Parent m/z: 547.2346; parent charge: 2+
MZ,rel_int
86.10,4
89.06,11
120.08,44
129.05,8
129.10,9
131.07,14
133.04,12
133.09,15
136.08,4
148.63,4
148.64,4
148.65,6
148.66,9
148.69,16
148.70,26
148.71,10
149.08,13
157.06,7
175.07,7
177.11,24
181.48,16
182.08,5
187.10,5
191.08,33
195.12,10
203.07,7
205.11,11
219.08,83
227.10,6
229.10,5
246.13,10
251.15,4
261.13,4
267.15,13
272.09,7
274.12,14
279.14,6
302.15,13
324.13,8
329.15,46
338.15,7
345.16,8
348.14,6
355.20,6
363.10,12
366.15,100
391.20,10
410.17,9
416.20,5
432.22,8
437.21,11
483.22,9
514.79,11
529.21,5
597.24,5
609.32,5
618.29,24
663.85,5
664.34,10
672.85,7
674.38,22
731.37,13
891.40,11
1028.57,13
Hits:
1. SDC(+57.02)LGEHLY (0.75)
Neutral mass: 1092.455 Da
Labelled peaks: 618.29: y5, 731.37: y6, 363.10: b3, 133.04: imm. C(cam), 891.40: y7, 432.22: y3, 175.07: a2, 203.07: b2, 182.08: y1, 86.10: imm. L/I, 136.08: imm. Y

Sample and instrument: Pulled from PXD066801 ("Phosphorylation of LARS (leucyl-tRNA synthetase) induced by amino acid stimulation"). Species: Homo sapiens. The study asks which post-translational modifications leucyl-tRNA synthetase (LARS) acquires when cells are stimulated with amino acids, linked to its lysosomal, mTORC1-activating role. FLAG-tagged LARS expressed in HEK293T cells was affinity-purified after 24 h amino acid starvation or after 1 h amino acid restimulation, and the LARS gel band was analysed for phosphorylation. Experimental condition: strain: HEK293T; material: cells; genotype: overexpression of FLAG-tagged LARS; extract: anti-FLAG affinity purification, in-gel digest of LARS band. The protease used was trypsin. The data come from Orbitrap Eclipse.